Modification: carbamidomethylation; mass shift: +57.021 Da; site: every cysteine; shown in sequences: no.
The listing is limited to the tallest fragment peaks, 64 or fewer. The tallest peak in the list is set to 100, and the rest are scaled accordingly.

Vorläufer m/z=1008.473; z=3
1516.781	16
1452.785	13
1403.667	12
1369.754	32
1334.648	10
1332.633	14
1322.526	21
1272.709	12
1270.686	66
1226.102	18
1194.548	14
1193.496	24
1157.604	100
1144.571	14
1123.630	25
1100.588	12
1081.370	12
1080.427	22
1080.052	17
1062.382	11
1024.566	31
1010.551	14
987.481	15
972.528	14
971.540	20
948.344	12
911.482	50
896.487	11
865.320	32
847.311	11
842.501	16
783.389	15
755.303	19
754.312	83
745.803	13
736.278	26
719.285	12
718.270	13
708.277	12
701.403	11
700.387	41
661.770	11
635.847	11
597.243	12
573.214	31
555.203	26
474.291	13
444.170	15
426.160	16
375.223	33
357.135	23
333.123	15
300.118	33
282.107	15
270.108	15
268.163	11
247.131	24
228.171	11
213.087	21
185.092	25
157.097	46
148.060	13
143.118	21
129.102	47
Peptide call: SPDGSEYETNLENAM[Oxidation]VIGEEK[Methyl]PEVKVE
Est. probability: 80%
Alternatives: PSDGSEYETNLENAM[Oxidation]VIGEEK[Methyl]PEVKVE - 5%
The order of two neighbouring residues is in doubt.
Ions assigned (top candidate): 148.060 (y1); 247.131 (y2); 375.223 (y3); 474.291 (y4); 700.387 (y6); 842.501 (y7); 971.540 (y8); 1100.588 (y9); 1157.604 (y10); 1270.686 (y11); 635.847 (y11 2+); 1369.754 (y12); 1516.781 (y13); 1080.052 (y19 2+); 1144.571 (y20 2+); 1226.102 (y21 2+); 185.092 (b2); 300.118 (b3); 444.170 (b5); 573.214 (b6); 736.278 (b7); 865.320 (b8); 1193.496 (b11); 1322.526 (b12); 1452.785 (y13-CH4SO); 282.107 (b3-H2O); 426.160 (b5-H2O); 555.203 (b6-H2O); 718.270 (b7-H2O); 847.311 (b8-H2O); 157.097 (a2); 213.087 (internal PD); 228.171 (internal VK); 270.108 (internal PDG); 333.123 (internal NAM[Oxidation])

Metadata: The sample: organism: Metallosphaera javensis and Candidatus Micrarchaeota ARM-1; material: whole cells; treatment: co-culture with symbiont ARM-1. The sample was digested using trypsin. The fragmentation method was HCD, and the measurements were made on Orbitrap Exploris 480.